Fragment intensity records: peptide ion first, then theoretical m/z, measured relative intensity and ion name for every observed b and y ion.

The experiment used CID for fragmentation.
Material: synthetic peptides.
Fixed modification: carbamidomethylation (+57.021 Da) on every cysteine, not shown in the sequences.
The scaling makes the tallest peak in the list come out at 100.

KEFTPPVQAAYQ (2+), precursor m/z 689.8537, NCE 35
258.145:3% (b2);
310.140:22% (y2);
381.177:3% (y3);
405.213:5% (b3);
452.214:6% (y4);
499.769:1% (b9 2+);
506.261:70% (b4);
535.287:5% (b10 2+);
580.273:18% (y5);
603.314:6% (b5);
616.819:17% (b11 2+);
679.341:1% (y6);
700.366:1% (b6);
776.394:5% (y7);
799.435:24% (b7);
873.446:100% (y8);
927.493:16% (b8);
974.494:7% (y9);
998.531:14% (b9);
1069.568:47% (b10);
1121.563:1% (y10);
1232.631:42% (b11);
1250.605:1% (y11)

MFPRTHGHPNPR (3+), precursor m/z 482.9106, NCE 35
175.119:3% (y1);
242.137:6% (y4 2+);
272.172:10% (y2);
279.116:8% (b2);
310.667:3% (y5 2+);
317.163:1% (b5 2+);
339.178:6% (y6 2+);
376.169:3% (b3);
386.215:5% (y3);
414.203:4% (b7 2+);
482.732:1% (b8 2+);
483.267:1% (y4);
531.259:2% (b9 2+);
532.270:1% (b4);
536.281:4% (y9 2+);
584.808:100% (y10 2+);
588.280:13% (b10 2+);
620.326:3% (y5);
633.318:3% (b5);
636.806:5% (b11 2+);
658.342:27% (y11 2+);
677.348:2% (y6);
770.377:5% (b6);
814.407:1% (y7);
827.398:6% (b7);
915.454:1% (y8);
964.457:2% (b8)

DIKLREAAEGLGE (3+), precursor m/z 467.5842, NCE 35
148.060:7% (y1);
179.110:1% (b3 2+);
205.082:24% (y2);
229.118:2% (b2);
313.703:1% (b5 2+);
318.166:1% (y3);
357.213:1% (b3);
375.187:1% (y4);
378.224:1% (b6 2+);
413.743:1% (b7 2+);
449.261:5% (b8 2+);
466.228:1% (y9 2+);
470.297:1% (b4);
504.230:2% (y5);
513.783:7% (b9 2+);
522.770:1% (y10 2+);
542.293:5% (b10 2+);
575.267:1% (y6);
586.817:2% (y11 2+);
598.835:100% (b11 2+);
626.398:9% (b5);
627.346:55% (b12 2+);
643.359:1% (y12 2+);
646.304:1% (y7);
755.441:1% (b6);
775.347:1% (y8);
826.478:1% (b7);
897.515:1% (b8);
931.448:1% (y9);
1026.558:1% (b9);
1083.579:1% (b10)

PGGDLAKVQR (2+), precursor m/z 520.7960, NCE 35
155.081:3% (b2);
175.119:13% (y1);
212.103:9% (b3);
303.178:18% (y2);
327.130:74% (b4);
357.735:12% (y6 2+);
402.246:49% (y3);
415.248:12% (y7 2+);
440.214:16% (b5);
443.759:41% (y8 2+);
472.270:100% (y9 2+);
511.251:86% (b6);
530.341:56% (y4);
601.378:80% (y5);
639.346:15% (b7);
714.462:70% (y6);
738.414:5% (b8);
829.489:5% (y7);
866.473:10% (b9);
886.510:10% (y8);
943.532:18% (y9)

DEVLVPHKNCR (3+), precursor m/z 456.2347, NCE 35
168.078:1% (y2 2+);
175.119:2% (y1);
225.100:1% (y3 2+);
245.077:34% (b2);
289.147:1% (y4 2+);
335.150:1% (y2);
344.145:13% (b3);
357.677:12% (y5 2+);
406.203:27% (y6 2+);
455.737:1% (y7 2+);
457.229:1% (b4);
459.756:1% (b8 2+);
512.279:100% (y8 2+);
556.298:3% (b5);
561.814:91% (y9 2+);
577.287:21% (y4);
596.793:1% (b10 2+);
626.335:1% (y10 2+);
653.350:1% (b6);
714.346:1% (y5);
790.409:1% (b7);
811.399:1% (y6);
910.468:1% (y7)

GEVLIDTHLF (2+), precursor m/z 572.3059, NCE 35
166.086:7% (y1);
187.071:12% (b2);
279.170:14% (y2);
286.140:43% (b3);
373.198:1% (y6 2+);
399.224:45% (b4);
416.229:14% (y3);
429.740:1% (y7 2+);
433.224:9% (b8 2+);
479.274:24% (y8 2+);
489.766:11% (b9 2+);
512.308:64% (b5);
517.277:20% (y4);
543.795:10% (y9 2+);
627.335:12% (b6);
632.304:100% (y5);
728.383:11% (b7);
745.388:94% (y6);
858.472:58% (y7);
865.441:29% (b8);
957.540:15% (y8);
978.525:44% (b9);
1086.583:1% (y9)

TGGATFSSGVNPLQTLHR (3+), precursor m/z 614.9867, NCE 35
175.119:1% (y1);
213.135:1% (y3 2+);
216.098:6% (b3);
287.135:9% (b4);
312.178:3% (y2);
327.688:1% (y5 2+);
384.230:1% (y6 2+);
388.183:6% (b5);
425.262:1% (y3);
432.756:6% (y7 2+);
489.778:7% (y8 2+);
526.310:4% (y4);
535.251:7% (b6);
539.312:2% (y9 2+);
567.823:15% (y10 2+);
611.339:1% (y11 2+);
622.283:2% (b7);
654.855:73% (y12 2+);
709.315:1% (b8);
728.389:78% (y13 2+);
766.337:1% (b9);
767.452:1% (y6);
778.913:100% (y14 2+);
814.431:13% (y15 2+);
834.921:2% (b17 2+);
842.942:34% (y16 2+);
864.505:6% (y7);
865.405:4% (b10);
871.453:8% (y17 2+);
978.548:2% (y8);
979.448:2% (b11);
1134.638:1% (y10);
1189.585:1% (b13);
1308.702:1% (y12);
1317.643:1% (b14);
1455.770:1% (y13)

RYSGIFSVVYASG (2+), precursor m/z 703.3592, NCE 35
234.108:2% (y3);
320.172:1% (b2);
397.172:11% (y4);
406.208:1% (b7 2+);
407.204:1% (b3);
455.743:2% (b8 2+);
464.225:1% (b4);
496.240:9% (y5);
505.277:17% (b9 2+);
577.309:9% (b5);
586.809:41% (b10 2+);
595.309:3% (y6);
622.327:100% (b11 2+);
665.843:74% (b12 2+);
682.341:4% (y7);
724.378:6% (b6);
811.410:4% (b7);
829.409:4% (y8);
910.478:22% (b8);
942.493:1% (y9);
999.515:1% (y10);
1009.547:39% (b9);
1086.547:1% (y11);
1172.610:11% (b10);
1243.647:5% (b11);
1249.610:1% (y12);
1330.679:1% (b12)

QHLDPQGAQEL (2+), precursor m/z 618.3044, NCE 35
261.145:5% (y2);
266.125:2% (b2);
296.148:1% (b5 2+);
360.177:1% (b6 2+);
379.209:5% (b3);
389.203:12% (y3);
424.206:11% (b8 2+);
460.240:3% (y4);
488.236:16% (b9 2+);
494.236:17% (b4);
517.262:10% (y5);
552.757:100% (b10 2+);
591.289:3% (b5);
645.320:1% (y6);
719.347:21% (b6);
742.373:34% (y7);
776.369:6% (b7);
847.406:35% (b8);
857.400:5% (y8);
970.484:1% (y9);
975.464:26% (b9);
1104.507:1% (b10);
1107.543:1% (y10)

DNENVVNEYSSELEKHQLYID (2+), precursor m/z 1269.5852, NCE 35
359.120:1% (b3);
410.192:1% (y3);
473.163:4% (b4);
523.276:2% (y4);
572.231:18% (b5);
651.335:4% (y5);
671.299:8% (b6);
731.365:1% (y12 2+);
785.342:3% (b7);
788.394:13% (y6);
875.892:1% (b15 2+);
877.418:2% (y14 2+);
914.385:11% (b8);
916.489:24% (y7);
934.439:6% (y15 2+);
944.421:4% (b16 2+);
983.973:4% (y16 2+);
1008.451:47% (b17 2+);
1033.507:7% (y17 2+);
1045.531:11% (y8);
1064.993:46% (b18 2+);
1077.448:8% (b9);
1090.529:19% (y18 2+);
1146.524:53% (b19 2+);
1155.050:10% (y19 2+);
1158.615:12% (y9);
1164.480:6% (b10);
1203.066:100% (b20 2+);
1212.072:88% (y20 2+);
1251.512:9% (b11);
1287.658:3% (y10);
1374.690:12% (y11);
1380.555:4% (b12);
1461.722:22% (y12);
1493.639:7% (b13);
1622.682:18% (b14);
1624.785:18% (y13);
1750.777:1% (b15);
1753.828:8% (y14);
1867.871:15% (y15);
1887.836:1% (b16);
1966.939:9% (y16)

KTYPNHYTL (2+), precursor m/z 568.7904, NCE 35
230.150:5% (b2);
233.150:12% (y2);
371.188:13% (b6 2+);
393.213:12% (b3);
396.213:5% (y3);
452.719:33% (b7 2+);
454.219:3% (y7 2+);
503.243:100% (b8 2+);
533.272:2% (y4);
604.309:1% (b5);
647.315:2% (y5);
741.368:35% (b6);
744.367:30% (y6);
904.431:25% (b7);
907.431:11% (y7);
1005.479:4% (b8);
1008.479:19% (y8)

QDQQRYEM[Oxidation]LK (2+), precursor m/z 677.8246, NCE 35
244.093:1% (b2);
260.197:4% (y2);
350.173:1% (y5 2+);
372.151:1% (b3);
407.232:11% (y3);
410.191:1% (b6 2+);
474.712:3% (b7 2+);
500.210:1% (b4);
536.275:2% (y4);
548.230:28% (b8 2+);
556.282:100% (y8 2+);
604.772:16% (b9 2+);
613.795:7% (y9 2+);
656.311:7% (b5);
699.338:5% (y5);
819.374:4% (b6);
855.439:3% (y6);
948.417:19% (b7);
983.498:3% (y7);
1095.452:8% (b8);
1111.556:2% (y8);
1208.536:14% (b9);
1226.583:3% (y9)